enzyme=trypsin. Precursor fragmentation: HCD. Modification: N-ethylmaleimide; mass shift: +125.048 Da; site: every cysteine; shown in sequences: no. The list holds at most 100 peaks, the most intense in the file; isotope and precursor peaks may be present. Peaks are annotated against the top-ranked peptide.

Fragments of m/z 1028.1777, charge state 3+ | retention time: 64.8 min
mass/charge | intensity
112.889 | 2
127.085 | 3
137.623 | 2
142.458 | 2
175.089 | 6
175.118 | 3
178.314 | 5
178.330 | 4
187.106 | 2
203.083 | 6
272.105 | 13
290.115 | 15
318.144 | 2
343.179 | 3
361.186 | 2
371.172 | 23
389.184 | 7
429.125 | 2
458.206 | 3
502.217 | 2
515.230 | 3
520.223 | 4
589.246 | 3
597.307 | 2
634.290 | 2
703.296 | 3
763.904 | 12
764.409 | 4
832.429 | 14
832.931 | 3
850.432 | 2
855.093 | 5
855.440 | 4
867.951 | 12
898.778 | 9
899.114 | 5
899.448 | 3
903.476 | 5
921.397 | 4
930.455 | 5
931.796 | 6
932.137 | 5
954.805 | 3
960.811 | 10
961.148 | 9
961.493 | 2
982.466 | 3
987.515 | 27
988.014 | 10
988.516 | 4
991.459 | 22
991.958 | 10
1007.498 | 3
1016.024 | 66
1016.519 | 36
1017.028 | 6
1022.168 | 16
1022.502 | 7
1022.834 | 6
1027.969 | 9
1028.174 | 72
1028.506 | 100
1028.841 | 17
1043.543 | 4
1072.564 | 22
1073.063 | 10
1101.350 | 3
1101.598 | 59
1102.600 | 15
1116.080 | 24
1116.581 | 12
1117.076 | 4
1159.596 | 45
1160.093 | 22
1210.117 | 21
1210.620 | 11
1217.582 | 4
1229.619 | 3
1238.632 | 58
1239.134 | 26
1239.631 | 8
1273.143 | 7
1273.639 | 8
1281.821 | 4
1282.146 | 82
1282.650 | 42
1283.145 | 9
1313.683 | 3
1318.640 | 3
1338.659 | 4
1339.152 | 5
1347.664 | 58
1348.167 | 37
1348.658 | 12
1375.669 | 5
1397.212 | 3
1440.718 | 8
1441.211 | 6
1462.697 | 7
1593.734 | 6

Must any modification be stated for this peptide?
No reportable modification.

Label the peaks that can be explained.
175.12 (y_1 +R), 1101.60 (y_11), 1313.68 (y_13 +PD), 763.90 (y_15++ +GR), 832.43 (y_16++ +H), 867.95 (y_17++ +A), 903.48 (y_18++ +A), 987.52 (y_20++ +PA), 1016.02 (y_21++ +G), 1072.56 (y_22++ +L), 1116.08 (y_23++ +S), 1159.60 (y_24++ +S), 1210.12 (y_25++ +T), 1238.63 (y_26++ +G), 1282.15 (y_27++ +S), 1347.66 (y_28++ +M), 1397.21 (y_29++ +V), 1440.72 (y_30++ +S), 960.81 (y_30+++), 203.08 (b_2 +AM), 290.12 (b_3 +S), 389.18 (b_4 +V), 520.22 (b_5 +M), 991.46 (b_21++), 1229.62 (y_26-H2O++), 1273.14 (y_27-H2O++), 1338.66 (y_28-H2O++), 272.11 (b_3-H2O), 371.17 (b_4-H2O), 502.22 (b_5-H2O), 589.25 (b_6-H2O), 175.09 (a_2), 361.19 (a_4), 1022.17 (prec-H2O+++), 1028.17 (prec+++), 187.11 (int SV), 318.14 (int MSV), 764.41 (y_15++ M+1), 832.93 (y_16++ M+1), 961.15 (y_30+++ M+1), 988.01 (y_20++ M+1), 988.52 (y_20++ M+2), 991.96 (b_21++ M+1), 1016.52 (y_21++ M+1), 1017.03 (y_21++ M+2), 1022.50 (prec-H2O+++ M+1), 1022.83 (prec-H2O+++ M+2), 1028.51 (prec+++ M+1), 1028.84 (prec+++ M+2), 1073.06 (y_22++ M+1), 1102.60 (y_11 M+1), 1116.58 (y_23++ M+1), 1117.08 (y_23++ M+2), 1160.09 (y_24++ M+1), 1210.62 (y_25++ M+1), 1239.13 (y_26++ M+1), 1239.63 (y_26++ M+2), 1273.64 (y_27-H2O++ M+1), 1282.65 (y_27++ M+1), 1283.15 (y_27++ M+2), 1339.15 (y_28-H2O++ M+1), 1348.17 (y_28++ M+1), 1348.66 (y_28++ M+2), 1441.21 (y_30++ M+1)

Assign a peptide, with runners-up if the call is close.
AMSVMSGTSSLGPAAAHGRPDPFAGVTSPGLR [99%]